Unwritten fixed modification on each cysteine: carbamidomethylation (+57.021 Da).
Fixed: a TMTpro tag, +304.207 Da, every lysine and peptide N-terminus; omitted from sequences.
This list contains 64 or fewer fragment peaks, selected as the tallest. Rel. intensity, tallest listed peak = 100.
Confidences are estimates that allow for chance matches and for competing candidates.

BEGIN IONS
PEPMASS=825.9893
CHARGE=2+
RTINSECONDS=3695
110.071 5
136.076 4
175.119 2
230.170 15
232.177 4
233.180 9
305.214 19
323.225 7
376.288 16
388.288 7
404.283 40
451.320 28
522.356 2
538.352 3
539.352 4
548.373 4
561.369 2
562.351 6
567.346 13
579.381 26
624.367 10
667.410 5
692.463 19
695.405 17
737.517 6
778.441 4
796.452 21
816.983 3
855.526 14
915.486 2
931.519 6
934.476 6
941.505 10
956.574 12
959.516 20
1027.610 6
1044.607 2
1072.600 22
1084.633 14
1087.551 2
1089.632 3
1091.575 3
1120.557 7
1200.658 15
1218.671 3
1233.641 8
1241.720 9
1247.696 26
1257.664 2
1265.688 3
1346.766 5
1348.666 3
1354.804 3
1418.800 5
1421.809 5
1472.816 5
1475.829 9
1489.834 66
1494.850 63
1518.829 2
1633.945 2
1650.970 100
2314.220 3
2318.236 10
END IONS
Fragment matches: 451.320 y1+ +K, 579.381 y2+ +Q, 692.463 y3+ +L, 855.526 y4+ +Y, 956.574 y5+ +T, 1027.610 y6+ +A, 1084.633 y7+ +G, 1247.696 y8+ +Y, 404.283 b1+ +V, 567.346 b2+ +Y, 624.367 b3+ +G, 695.405 b4+ +A, 796.452 b5+ +T, 959.516 b6+ +Y, 1072.600 b7+ +L, 1200.658 b8+ +Q, 561.369 y2-H2O+, 562.351 y2-NH3+, 778.441 b5-H2O+, 941.505 b6-H2O+, 376.288 a1+, 539.352 a2+, 667.410 a4+, 931.519 a6+, 1044.607 a7+, 816.983 parent-H2O++, 1650.970 parent+, 136.076 Y immonium, 305.214 whole tag
Proposed peptide: VYGATYLQK (prob. 99%)
Mods: only the fixed ones
Intensity explained: 62%
Bonds covered: 8 of 8
Species: Rattus norvegicus

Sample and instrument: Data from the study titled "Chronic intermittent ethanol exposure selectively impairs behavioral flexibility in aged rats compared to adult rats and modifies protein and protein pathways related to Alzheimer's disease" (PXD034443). Sample origin: Rattus norvegicus. Conditions of this sample: material: hippocampus; time: young adult (8 weeks old at start); tmt mix: ethanol gavage and water gavage rats; fraction: 15. The protein sample was treated with trypsin for digestion. Instrument = Q Exactive HF.